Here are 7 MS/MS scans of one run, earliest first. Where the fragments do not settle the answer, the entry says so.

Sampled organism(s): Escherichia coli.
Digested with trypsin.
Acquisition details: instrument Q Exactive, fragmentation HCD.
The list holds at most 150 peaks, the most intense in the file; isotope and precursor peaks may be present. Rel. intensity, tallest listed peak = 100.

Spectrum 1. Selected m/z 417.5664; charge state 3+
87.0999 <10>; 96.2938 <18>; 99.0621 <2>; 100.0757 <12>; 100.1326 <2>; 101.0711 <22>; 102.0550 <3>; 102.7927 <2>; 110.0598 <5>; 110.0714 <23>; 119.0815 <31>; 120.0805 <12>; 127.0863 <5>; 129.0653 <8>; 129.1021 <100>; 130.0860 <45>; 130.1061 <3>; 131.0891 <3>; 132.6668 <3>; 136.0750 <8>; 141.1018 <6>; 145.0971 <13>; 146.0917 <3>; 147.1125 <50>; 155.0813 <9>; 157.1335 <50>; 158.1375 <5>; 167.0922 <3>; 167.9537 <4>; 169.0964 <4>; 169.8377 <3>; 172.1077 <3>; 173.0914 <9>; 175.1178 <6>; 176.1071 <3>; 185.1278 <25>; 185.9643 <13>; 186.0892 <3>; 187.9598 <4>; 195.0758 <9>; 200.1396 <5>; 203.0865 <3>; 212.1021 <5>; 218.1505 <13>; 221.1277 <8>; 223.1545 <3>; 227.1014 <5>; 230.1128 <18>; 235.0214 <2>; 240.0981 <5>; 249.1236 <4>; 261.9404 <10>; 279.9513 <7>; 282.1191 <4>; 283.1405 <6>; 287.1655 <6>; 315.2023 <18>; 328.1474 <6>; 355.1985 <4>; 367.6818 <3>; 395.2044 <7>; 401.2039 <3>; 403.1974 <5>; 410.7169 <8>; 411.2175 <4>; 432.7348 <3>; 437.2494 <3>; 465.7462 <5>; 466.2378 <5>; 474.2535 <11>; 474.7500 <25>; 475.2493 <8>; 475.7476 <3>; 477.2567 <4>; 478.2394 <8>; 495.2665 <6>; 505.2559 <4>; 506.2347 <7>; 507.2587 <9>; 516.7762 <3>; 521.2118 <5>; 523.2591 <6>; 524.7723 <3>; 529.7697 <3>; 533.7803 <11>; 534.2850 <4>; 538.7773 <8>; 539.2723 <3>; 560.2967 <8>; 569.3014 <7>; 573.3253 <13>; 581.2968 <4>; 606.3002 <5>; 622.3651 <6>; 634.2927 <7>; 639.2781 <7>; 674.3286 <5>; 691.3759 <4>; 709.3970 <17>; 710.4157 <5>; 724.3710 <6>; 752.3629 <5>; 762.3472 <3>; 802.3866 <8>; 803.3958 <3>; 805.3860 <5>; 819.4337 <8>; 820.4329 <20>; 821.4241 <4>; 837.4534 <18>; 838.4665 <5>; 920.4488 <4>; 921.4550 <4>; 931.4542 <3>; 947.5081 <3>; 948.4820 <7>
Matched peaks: 147.1125 y1 | 218.1505 y2 | 315.2023 y3 | 622.3651 y5 | 709.3970 y6 | 355.1985 y6++ | 837.4534 y7 | 533.7803 y9++ | 569.3014 y10++ | 185.1278 b2 | 129.1021 y1-H2O | 130.0860 y1-NH3 | 200.1396 y2-H2O | 820.4329 y7-NH3 | 410.7169 y7-NH3++ | 947.5081 y8-H2O | 948.4820 y8-NH3 | 474.2535 y8-H2O++ | 474.7500 y8-NH3++ | 524.7723 y9-H2O++ | 560.2967 y10-H2O++ | 805.3860 b7-H2O | 403.1974 b7-H2O++ | 157.1335 a2 | 395.2044 int. SH[Carbamidomethyl]I | 523.2591 int. QSH[Carbamidomethyl]I | 101.0711 immonium Q | 110.0714 immonium H | 130.1061 y1-H2O isotope | 131.0891 y1-NH3 isotope | 158.1375 a2 isotope | 411.2175 y7-NH3++ isotope | 475.2493 y8-NH3++ isotope | 475.7476 y8-NH3++ 2nd isotope | 534.2850 y9++ isotope
Candidate peptides:
1. LATQQSH[Carbamidomethyl]IPAK, 75%

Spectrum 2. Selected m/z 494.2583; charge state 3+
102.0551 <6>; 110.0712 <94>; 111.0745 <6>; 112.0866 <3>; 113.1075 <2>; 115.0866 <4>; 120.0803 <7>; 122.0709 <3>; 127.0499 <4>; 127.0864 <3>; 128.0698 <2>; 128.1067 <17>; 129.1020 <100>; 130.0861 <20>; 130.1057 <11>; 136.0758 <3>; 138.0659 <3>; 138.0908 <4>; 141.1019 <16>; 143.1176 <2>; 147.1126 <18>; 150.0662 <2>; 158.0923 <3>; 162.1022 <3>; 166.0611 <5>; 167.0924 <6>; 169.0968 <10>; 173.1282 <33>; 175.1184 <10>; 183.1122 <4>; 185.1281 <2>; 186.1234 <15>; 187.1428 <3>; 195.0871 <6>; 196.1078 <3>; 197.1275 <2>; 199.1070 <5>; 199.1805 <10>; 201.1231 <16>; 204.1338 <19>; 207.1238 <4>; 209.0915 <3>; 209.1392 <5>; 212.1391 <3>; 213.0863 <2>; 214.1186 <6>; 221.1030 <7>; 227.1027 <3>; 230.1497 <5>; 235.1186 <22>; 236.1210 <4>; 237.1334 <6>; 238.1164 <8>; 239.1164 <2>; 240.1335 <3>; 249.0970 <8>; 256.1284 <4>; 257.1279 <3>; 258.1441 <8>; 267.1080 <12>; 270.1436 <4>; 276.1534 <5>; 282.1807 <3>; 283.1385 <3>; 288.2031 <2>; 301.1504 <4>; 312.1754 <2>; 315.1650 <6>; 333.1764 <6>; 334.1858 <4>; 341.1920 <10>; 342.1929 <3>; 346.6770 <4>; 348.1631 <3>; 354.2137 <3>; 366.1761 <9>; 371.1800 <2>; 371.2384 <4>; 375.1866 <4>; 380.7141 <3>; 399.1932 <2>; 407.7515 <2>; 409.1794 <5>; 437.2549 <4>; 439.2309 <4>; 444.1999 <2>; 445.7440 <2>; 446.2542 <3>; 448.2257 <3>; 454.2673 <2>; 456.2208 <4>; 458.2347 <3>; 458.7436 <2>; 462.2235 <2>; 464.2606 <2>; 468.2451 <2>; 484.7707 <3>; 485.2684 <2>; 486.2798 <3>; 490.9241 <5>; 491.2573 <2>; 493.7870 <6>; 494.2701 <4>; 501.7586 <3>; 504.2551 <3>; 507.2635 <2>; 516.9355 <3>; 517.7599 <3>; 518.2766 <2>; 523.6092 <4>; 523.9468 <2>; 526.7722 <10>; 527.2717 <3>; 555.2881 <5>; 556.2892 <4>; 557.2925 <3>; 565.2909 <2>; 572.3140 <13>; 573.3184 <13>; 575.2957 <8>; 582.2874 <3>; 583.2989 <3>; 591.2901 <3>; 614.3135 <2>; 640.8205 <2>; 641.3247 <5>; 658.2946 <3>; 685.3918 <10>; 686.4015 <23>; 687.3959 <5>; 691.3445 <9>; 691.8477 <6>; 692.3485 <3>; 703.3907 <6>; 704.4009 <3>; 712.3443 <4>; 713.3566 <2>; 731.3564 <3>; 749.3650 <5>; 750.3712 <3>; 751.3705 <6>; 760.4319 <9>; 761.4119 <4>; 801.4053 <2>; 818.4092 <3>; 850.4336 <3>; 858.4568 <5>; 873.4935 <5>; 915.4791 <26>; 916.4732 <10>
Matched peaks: 147.1126 y1 | 333.1764 y2 | 167.0924 y2++ | 462.2235 y3 | 575.2957 y4 | 703.3907 y5 | 818.4092 y6 | 915.4791 y7 | 458.2347 y7++ | 526.7722 y8++ | 591.2901 y9++ | 640.8205 y10++ | 691.3445 y11++ | 201.1231 b2 | 129.1020 y1-H2O | 130.0861 y1-NH3 | 315.1650 y2-H2O | 444.1999 y3-H2O | 557.2925 y4-H2O | 685.3918 y5-H2O | 801.4053 y6-NH3 | 517.7599 y8-H2O++ | 582.2874 y9-H2O++ | 183.1122 b2-H2O | 282.1807 b3-H2O | 501.7586 b9-NH3++ | 173.1282 a2 | 348.1631 int. VEH-H2O | 366.1761 int. VEH | 454.2673 int. PDKL | 102.0551 immonium E | 110.0712 immonium H | 111.0745 immonium H isotope | 130.1057 y1-H2O isotope | 527.2717 y8++ isotope | 691.8477 y11++ isotope | 692.3485 y11++ 2nd isotope
Candidate peptides:
1. VTVEHPDKLEE[Carbamidomethyl]K, 45%
2. VTVEHPDKLE[Carbamidomethyl]EK, 25%

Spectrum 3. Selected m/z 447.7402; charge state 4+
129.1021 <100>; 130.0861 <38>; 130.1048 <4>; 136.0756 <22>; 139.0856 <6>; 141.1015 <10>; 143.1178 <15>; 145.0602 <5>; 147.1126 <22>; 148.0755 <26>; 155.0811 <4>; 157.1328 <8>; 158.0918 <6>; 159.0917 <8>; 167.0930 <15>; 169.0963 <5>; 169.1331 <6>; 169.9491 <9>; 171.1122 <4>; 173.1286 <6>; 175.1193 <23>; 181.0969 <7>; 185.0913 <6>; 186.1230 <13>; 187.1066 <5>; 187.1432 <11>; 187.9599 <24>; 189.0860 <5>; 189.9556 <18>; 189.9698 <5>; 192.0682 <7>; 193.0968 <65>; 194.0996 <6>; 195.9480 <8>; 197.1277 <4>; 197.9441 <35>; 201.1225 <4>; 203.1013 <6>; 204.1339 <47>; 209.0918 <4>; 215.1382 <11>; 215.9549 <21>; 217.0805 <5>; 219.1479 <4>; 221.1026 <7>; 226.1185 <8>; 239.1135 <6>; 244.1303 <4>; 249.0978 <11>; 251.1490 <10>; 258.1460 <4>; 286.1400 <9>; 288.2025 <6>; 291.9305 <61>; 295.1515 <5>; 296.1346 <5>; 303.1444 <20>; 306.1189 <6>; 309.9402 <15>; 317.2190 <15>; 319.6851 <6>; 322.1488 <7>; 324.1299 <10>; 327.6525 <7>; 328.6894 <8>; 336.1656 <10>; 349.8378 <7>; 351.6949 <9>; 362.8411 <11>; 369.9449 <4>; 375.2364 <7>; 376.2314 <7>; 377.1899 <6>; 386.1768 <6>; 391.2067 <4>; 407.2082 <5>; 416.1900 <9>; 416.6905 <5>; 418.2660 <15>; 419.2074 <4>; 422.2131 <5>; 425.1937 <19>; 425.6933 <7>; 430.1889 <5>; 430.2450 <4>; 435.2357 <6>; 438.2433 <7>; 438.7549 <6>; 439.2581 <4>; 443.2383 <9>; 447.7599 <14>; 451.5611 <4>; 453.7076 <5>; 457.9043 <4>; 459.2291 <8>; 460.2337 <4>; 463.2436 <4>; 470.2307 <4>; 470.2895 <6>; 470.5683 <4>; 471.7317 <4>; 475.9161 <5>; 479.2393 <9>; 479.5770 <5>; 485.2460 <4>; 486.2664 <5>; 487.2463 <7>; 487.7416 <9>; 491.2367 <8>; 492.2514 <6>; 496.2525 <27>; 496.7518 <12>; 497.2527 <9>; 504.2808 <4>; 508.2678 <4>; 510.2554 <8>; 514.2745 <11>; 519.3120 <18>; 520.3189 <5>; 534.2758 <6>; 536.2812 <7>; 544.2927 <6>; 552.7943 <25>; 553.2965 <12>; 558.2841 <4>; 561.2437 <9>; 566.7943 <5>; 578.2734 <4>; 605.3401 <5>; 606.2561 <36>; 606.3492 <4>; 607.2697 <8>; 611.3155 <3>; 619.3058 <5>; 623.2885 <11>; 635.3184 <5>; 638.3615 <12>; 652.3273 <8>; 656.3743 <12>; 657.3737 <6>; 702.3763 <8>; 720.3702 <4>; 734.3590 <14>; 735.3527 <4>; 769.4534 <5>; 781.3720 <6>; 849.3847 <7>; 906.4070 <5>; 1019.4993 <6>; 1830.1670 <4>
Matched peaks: 147.1126 y1 | 204.1339 y2 | 317.2190 y3 | 418.2660 y4 | 519.3120 y5 | 656.3743 y6 | 328.6894 y6++ | 769.4534 y7 | 470.2895 y9++ | 735.3527 b5 | 849.3847 b6 | 425.1937 b6++ | 906.4070 b7 | 453.7076 b7++ | 1019.4993 b8 | 510.2554 b8++ | 566.7943 b9++ | 635.3184 b10++ | 129.1021 y1-H2O | 130.0861 y1-NH3 | 186.1230 y2-H2O | 187.1066 y2-NH3 | 201.1225 y4-NH3++ | 638.3615 y6-H2O | 319.6851 y6-H2O++ | 376.2314 y7-H2O++ | 303.1444 b2-NH3 | 416.1900 b6-H2O++ | 558.2841 b9-NH3++ | 443.2383 p-H2O++++ | 386.1768 int. RND | 136.0756 immonium Y | 130.1048 y1-H2O isotope | 416.6905 b6-H2O++ isotope | 425.6933 b6++ isotope | 520.3189 y5 isotope | 657.3737 y6 isotope
Candidate peptides:
1. YRNDK[Carboxymethyl]NGIIHTTIGK, 70%

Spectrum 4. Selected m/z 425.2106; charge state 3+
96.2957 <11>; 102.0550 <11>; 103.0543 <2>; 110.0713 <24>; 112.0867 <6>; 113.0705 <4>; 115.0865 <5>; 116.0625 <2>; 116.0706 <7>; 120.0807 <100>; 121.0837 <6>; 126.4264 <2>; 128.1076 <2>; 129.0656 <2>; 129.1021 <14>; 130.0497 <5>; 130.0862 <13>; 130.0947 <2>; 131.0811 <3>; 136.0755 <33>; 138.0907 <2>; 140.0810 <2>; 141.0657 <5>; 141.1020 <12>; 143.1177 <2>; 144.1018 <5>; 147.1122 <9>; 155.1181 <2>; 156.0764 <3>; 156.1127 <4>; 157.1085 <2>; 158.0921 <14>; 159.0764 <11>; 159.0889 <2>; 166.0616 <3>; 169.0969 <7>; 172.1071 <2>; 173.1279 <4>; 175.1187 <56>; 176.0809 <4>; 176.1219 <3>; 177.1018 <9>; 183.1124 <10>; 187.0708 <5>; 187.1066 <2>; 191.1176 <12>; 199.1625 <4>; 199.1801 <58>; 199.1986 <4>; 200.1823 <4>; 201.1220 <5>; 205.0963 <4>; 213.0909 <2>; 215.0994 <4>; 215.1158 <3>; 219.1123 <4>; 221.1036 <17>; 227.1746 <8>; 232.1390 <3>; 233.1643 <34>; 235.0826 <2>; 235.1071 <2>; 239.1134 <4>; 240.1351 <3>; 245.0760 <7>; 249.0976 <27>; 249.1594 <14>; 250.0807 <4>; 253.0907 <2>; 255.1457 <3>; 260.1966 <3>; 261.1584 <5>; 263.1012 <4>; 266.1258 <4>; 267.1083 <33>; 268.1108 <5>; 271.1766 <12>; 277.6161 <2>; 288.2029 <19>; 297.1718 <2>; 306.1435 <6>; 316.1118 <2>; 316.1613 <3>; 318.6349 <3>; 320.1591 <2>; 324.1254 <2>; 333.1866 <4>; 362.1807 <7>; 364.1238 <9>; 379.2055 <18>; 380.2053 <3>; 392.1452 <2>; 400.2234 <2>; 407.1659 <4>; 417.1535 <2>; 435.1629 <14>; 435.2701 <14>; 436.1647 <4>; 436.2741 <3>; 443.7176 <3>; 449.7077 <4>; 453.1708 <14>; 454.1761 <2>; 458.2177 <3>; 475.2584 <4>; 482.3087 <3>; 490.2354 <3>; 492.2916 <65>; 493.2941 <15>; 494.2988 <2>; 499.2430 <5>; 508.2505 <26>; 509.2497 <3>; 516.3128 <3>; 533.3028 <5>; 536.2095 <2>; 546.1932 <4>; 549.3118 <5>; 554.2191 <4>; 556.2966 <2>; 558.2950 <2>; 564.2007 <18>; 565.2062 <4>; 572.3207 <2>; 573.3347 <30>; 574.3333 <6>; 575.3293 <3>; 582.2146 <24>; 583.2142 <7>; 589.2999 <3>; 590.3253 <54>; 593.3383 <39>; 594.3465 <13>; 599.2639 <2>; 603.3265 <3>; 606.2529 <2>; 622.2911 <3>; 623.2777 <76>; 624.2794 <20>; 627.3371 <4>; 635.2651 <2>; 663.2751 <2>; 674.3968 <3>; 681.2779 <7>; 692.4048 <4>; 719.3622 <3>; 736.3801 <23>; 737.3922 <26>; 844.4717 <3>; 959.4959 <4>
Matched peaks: 175.1187 y1 | 288.2029 y2 | 435.2701 y3 | 492.2916 y4 | 593.3383 y5 | 297.1718 y5++ | 692.4048 y6 | 267.1083 b2 | 453.1708 b4 | 582.2146 b5 | 681.2779 b6 | 157.1085 y1-H2O | 158.0921 y1-NH3 | 271.1766 y2-NH3 | 575.3293 y5-H2O | 674.3968 y6-H2O | 249.0976 b2-H2O | 364.1238 b3-H2O | 435.1629 b4-H2O | 564.2007 b5-H2O | 663.2751 b6-H2O | 102.0550 a1 | 239.1134 a2 | 554.2191 a5 | 131.0811 int. TG-CO | 141.0657 int. TG-H2O | 159.0764 int. TG | 173.1279 int. VT-CO | 177.1018 int. GF-CO | 183.1124 int. VT-H2O | 187.0708 int. N[Deamidated]A | 201.1220 int. VT | 205.0963 int. GF | 233.1643 int. FI-CO | 253.0907 int. HN[Deamidated] | 261.1584 int. FI | 306.1435 int. TGF | 316.1118 int. N[Deamidated]AE | 110.0713 immonium H | 112.0867 immonium R-NH3 | 120.0807 immonium F | 121.0837 immonium F isotope | 176.1219 y1 isotope | 268.1108 b2 isotope | 436.1647 b4-H2O isotope | 436.2741 y3 isotope | 454.1761 b4 isotope | 493.2941 y4 isotope | 494.2988 y4 2nd isotope | 565.2062 b5-H2O isotope | 583.2142 b5 isotope | 594.3465 y5 isotope
Candidate peptides:
1. EHN[Deamidated]AEVTGFIR, 99%
Modified residues: deamidation on N3 | Monoisotopic mass: 1272.6099 Da | Precursor mass error: +0.1 ppm | Protein match: Elongation factor Ts (tsf, P0A6P3)

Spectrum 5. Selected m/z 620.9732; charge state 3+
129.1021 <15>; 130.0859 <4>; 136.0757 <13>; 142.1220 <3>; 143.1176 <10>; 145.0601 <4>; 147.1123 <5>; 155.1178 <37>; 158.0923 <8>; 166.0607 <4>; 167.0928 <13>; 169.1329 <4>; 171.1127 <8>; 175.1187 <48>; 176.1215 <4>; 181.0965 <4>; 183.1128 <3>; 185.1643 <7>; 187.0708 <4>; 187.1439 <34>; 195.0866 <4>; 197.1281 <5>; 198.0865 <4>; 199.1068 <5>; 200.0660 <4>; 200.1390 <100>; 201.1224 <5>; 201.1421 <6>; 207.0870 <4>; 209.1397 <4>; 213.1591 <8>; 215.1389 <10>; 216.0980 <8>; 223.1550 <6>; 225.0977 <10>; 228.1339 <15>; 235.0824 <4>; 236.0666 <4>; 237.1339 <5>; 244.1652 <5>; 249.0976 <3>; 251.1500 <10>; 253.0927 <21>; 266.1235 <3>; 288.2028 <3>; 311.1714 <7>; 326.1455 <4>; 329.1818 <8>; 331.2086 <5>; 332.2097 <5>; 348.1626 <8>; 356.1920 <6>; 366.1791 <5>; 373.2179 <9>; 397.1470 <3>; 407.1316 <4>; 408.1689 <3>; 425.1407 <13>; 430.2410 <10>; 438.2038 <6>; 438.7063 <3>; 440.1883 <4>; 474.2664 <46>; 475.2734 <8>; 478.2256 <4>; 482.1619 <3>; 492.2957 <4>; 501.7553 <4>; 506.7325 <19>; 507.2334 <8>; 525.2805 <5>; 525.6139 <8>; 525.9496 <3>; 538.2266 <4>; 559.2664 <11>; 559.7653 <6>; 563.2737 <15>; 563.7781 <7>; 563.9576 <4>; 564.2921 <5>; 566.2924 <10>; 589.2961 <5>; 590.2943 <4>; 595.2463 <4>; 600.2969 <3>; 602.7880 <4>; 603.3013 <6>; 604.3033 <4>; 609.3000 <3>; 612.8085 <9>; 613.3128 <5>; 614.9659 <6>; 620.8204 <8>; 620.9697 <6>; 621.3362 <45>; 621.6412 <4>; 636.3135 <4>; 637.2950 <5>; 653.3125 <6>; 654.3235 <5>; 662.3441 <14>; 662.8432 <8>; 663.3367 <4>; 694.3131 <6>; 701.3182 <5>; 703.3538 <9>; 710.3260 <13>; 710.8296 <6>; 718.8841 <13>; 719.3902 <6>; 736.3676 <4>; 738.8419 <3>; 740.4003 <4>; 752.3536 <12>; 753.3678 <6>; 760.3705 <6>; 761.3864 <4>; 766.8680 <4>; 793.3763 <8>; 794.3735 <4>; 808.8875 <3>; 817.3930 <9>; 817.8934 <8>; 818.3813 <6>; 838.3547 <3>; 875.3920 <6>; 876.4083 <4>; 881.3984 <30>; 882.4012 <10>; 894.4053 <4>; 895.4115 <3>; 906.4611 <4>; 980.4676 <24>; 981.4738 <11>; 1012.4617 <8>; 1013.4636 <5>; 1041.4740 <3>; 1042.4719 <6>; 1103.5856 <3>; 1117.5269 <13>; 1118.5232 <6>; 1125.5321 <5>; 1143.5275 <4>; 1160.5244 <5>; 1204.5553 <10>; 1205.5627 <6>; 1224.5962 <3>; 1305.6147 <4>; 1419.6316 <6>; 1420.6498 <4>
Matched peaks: 175.1187 y1 | 373.2179 y3 | 474.2664 y4 | 589.2961 y5 | 752.3536 y6 | 881.3984 y7 | 980.4676 y8 | 1117.5269 y9 | 559.2664 y9++ | 1204.5553 y10 | 602.7880 y10++ | 1305.6147 y11 | 653.3125 y11++ | 710.3260 y12++ | 766.8680 y13++ | 817.3930 y14++ | 228.1339 b2 | 329.1818 b3 | 793.3763 b14++ | 158.0923 y1-NH3 | 356.1920 y3-NH3 | 701.3182 y12-H2O++ | 808.8875 y14-NH3++ | 311.1714 b3-H2O | 200.1390 a2 | 614.9659 p-H2O+++ | 620.9697 p+++ | 171.1127 int. TP-CO | 181.0965 int. TP-H2O | 187.1439 int. IT-CO | 197.1281 int. IT-H2O | 198.0865 int. NT-H2O | 199.1068 int. TP | 207.0870 int. SH-H2O | 209.1397 int. HV-CO | 215.1389 int. IT | 216.0980 int. NT | 225.0977 int. SH | 237.1339 int. HV | 326.1455 int. TSH | 366.1791 int. HVE | 440.1883 int. NTSH | 136.0757 immonium Y | 176.1215 y1 isotope | 201.1421 a2 isotope | 475.2734 y4 isotope | 559.7653 y9++ isotope | 710.8296 y12++ isotope | 817.8934 y14++ isotope | 882.4012 y7 isotope | 981.4738 y8 isotope | 1118.5232 y9 isotope | 1205.5627 y10 isotope
Candidate peptides:
1. [Carbamidomethyl]-GITINTSHVEYDTPTR, 70%

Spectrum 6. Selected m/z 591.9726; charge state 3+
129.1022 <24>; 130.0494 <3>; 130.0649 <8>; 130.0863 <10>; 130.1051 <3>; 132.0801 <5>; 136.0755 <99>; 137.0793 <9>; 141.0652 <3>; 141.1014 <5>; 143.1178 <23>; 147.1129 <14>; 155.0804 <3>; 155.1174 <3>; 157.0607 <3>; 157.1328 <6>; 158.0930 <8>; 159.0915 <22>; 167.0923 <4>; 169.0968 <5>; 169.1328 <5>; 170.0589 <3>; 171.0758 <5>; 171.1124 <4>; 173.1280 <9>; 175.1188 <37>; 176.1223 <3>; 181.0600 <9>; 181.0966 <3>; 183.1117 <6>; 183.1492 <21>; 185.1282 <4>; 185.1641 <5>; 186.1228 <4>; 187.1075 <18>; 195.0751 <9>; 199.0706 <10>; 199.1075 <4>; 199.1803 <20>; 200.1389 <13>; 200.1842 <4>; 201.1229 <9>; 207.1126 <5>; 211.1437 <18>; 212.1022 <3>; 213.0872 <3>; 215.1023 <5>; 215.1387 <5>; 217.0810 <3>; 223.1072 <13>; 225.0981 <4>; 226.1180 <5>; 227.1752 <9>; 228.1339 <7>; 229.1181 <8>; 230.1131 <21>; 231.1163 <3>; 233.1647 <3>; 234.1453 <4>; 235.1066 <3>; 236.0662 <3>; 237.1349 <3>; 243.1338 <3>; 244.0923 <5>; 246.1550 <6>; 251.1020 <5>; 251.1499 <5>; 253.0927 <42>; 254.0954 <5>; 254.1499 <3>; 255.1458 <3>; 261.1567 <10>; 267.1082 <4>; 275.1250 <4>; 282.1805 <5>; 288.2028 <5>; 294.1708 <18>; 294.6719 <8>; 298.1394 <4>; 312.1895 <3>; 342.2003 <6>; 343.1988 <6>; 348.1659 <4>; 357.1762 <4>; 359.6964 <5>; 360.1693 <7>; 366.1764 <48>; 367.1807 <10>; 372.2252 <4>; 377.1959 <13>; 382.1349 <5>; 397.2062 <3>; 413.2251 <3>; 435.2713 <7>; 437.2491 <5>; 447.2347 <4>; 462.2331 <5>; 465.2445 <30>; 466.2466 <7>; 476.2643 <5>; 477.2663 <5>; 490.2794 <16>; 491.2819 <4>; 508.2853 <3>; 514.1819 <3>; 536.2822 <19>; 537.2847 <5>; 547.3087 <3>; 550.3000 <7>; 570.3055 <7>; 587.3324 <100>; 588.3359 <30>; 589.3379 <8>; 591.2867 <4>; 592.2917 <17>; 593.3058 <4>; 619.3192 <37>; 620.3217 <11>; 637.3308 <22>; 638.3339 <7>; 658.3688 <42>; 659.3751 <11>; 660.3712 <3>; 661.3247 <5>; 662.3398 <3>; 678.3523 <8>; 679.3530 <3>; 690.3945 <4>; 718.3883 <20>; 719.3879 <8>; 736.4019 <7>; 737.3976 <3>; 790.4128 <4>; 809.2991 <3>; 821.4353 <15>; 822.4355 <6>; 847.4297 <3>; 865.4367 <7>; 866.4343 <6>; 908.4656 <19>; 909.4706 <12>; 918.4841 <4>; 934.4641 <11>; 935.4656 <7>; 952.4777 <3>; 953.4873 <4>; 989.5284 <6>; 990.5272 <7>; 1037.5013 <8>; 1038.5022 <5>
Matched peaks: 175.1188 y1 | 246.1550 y2 | 377.1959 y3 | 490.2794 y4 | 587.3324 y5 | 294.1708 y5++ | 658.3688 y6 | 821.4353 y7 | 908.4656 y8 | 1037.5013 y9 | 619.3192 y11++ | 253.0927 b2 | 366.1764 b3 | 465.2445 b4 | 536.2822 b5 | 637.3308 b6 | 736.4019 b7 | 865.4367 b8 | 952.4777 b9 | 158.0930 y1-NH3 | 360.1693 y3-NH3 | 570.3055 y5-NH3 | 348.1659 b3-H2O | 447.2347 b4-H2O | 718.3883 b7-H2O | 359.6964 b7-H2O++ | 847.4297 b8-H2O | 934.4641 b9-H2O | 225.0981 a2 | 437.2491 a4 | 508.2853 a5 | 141.1014 int. AP-CO | 143.1178 int. VA-CO | 169.0968 int. AP | 171.1124 int. VA | 173.1280 int. TV-CO | 183.1117 int. TV-H2O | 183.1492 int. PL-CO | 199.0706 int. ES-H2O | 201.1229 int. TV | 207.1126 int. YA-CO | 211.1437 int. PL | 217.0810 int. ES | 223.1072 int. SY-CO | 229.1181 int. VE | 235.1066 int. YA | 251.1020 int. SY | 251.1499 int. HL | 282.1805 int. APL | 136.0755 immonium Y | 137.0793 immonium Y isotope | 176.1223 y1 isotope | 254.0954 b2 isotope | 294.6719 y5++ isotope | 367.1807 b3 isotope | 466.2466 b4 isotope | 491.2819 y4 isotope | 537.2847 b5 isotope | 588.3359 y5 isotope | 589.3379 y5 2nd isotope | 638.3339 b6 isotope | 659.3751 y6 isotope | 719.3879 b7-H2O isotope | 822.4355 y7 isotope | 866.4343 b8 isotope | 909.4706 y8 isotope | 935.4656 b9-H2O isotope | 953.4873 b9 isotope | 1038.5022 y9 isotope
Candidate peptides:
1. DHLVATVESYAPLMAR selected as M+1, 99%
Modified residues: none | Monoisotopic mass: 1771.8927 Da | Protein match: D-2-hydroxyglutarate dehydrogenase (ydiJ, P77748)

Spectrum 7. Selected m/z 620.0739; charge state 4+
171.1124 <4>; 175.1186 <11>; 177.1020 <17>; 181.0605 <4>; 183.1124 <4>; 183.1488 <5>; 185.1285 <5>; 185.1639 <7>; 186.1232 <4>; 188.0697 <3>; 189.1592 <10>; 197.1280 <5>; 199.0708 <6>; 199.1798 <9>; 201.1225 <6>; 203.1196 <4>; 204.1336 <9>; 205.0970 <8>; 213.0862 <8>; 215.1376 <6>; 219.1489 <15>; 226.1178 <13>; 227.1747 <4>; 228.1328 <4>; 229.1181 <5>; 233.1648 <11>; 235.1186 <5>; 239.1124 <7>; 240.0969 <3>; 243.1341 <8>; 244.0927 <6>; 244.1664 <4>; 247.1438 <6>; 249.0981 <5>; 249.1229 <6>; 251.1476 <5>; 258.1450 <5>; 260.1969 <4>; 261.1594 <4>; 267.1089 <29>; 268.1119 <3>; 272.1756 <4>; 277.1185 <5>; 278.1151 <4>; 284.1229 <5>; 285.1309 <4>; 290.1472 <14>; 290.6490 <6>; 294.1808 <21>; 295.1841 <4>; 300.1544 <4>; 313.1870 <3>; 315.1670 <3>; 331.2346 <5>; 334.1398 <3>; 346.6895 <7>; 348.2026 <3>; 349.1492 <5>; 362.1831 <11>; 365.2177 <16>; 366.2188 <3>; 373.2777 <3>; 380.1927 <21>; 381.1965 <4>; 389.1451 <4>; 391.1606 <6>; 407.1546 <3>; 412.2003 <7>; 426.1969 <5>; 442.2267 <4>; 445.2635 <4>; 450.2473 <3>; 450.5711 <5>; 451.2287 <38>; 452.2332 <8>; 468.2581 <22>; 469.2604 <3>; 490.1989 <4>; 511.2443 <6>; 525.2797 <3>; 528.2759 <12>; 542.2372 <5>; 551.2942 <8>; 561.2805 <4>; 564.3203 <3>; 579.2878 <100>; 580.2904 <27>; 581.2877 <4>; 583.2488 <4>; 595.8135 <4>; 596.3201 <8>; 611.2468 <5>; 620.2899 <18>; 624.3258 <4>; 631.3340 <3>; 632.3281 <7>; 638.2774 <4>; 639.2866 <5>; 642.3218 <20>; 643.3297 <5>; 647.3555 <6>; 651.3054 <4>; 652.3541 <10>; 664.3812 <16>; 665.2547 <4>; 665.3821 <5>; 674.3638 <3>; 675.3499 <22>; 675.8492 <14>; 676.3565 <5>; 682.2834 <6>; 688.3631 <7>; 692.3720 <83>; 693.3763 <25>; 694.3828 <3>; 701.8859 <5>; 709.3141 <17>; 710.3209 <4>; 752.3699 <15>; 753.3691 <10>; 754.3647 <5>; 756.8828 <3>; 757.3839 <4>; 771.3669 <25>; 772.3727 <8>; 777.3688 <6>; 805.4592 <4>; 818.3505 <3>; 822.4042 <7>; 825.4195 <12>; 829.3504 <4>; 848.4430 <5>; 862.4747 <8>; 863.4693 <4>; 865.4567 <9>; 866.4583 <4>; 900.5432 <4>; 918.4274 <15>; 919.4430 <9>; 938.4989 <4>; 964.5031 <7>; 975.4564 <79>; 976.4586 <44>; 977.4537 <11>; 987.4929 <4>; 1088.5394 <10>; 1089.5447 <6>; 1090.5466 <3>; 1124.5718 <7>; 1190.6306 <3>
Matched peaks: 204.1336 y2 | 688.3631 y6 | 825.4195 y7 | 938.4989 y8 | 1124.5718 y9 | 675.3499 y11++ | 450.5711 y11+++ | 756.8828 y12++ | 348.2026 b3 | 752.3699 b6 | 865.4567 b7 | 186.1232 y2-H2O | 315.1670 y3-NH3 | 848.4430 b7-NH3 | 183.1488 a2 | 675.8492 y11++ isotope | 676.3565 y11++ 2nd isotope | 753.3691 b6 isotope | 757.3839 y12++ isotope | 866.4583 b7 isotope
Candidate peptides:
1. LPHFEQLVYPQWLHDLQQGK selected as M+1, 70%